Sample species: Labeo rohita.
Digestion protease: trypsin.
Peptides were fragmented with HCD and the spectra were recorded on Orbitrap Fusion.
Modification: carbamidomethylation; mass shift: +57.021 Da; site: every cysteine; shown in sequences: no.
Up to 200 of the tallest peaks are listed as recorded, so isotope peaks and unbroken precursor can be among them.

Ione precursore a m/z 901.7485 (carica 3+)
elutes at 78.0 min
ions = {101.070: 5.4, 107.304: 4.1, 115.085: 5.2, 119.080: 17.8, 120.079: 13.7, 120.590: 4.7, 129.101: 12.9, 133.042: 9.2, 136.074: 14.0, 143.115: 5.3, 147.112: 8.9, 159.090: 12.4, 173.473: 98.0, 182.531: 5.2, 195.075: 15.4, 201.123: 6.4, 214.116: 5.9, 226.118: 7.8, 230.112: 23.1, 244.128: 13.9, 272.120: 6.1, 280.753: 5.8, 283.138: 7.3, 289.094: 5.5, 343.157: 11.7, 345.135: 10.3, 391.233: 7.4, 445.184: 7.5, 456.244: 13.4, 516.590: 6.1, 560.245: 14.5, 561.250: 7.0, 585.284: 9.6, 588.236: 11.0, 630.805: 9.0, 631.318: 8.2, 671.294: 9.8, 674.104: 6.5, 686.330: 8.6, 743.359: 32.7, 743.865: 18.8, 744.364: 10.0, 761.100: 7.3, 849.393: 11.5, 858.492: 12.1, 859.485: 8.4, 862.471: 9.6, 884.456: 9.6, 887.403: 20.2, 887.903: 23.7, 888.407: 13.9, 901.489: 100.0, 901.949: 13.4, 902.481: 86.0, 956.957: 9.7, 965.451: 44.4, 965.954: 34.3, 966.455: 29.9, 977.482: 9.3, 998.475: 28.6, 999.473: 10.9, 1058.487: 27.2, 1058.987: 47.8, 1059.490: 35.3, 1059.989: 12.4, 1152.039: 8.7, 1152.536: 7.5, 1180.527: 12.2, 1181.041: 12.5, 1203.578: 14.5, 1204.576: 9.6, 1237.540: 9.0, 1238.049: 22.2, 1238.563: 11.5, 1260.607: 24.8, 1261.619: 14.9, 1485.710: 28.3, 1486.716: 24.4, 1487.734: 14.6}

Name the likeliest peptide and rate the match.
TQDGWWGVGACPQGPEDDSIRPFK
Estimated confidence: 0.99

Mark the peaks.
147.112 [y1+], 391.233 [y3+], 862.471 [y7+], 977.482 [y8+], 1203.578 [y10+], 1260.607 [y11+], 630.805 [y11++], 1485.710 [y13+], 743.359 [y13++], 887.403 [y16++], 965.451 [y18++], 1058.487 [y19++], 1237.540 [y22++], 230.112 [b2+], 345.135 [b3+], 588.236 [b5+], 129.101 [y1-H2O+], 686.330 [y12-NH3++], 956.957 [y18-NH3++], 214.116 [internal GVG], 283.138 [internal PQG], 289.094 [internal GAC], 101.070 [imm Q], 120.079 [imm F], 133.042 [imm C(cam)], 159.090 [imm W], 743.865 [y13++ iso1], 744.364 [y13++ iso2], 887.903 [y16++ iso1], 888.407 [y16++ iso2], 965.954 [y18++ iso1], 966.455 [y18++ iso2], 1058.987 [y19++ iso1], 1059.490 [y19++ iso2], 1059.989 [y19++ iso3], 1204.576 [y10+ iso1], 1238.049 [y22++ iso1], 1261.619 [y11+ iso1], 1486.716 [y13+ iso1]

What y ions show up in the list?
y1, y3, y7, y8, y10, y11, y13, y16, y18, y19 and y22.

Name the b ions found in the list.
b2, b3 and b5.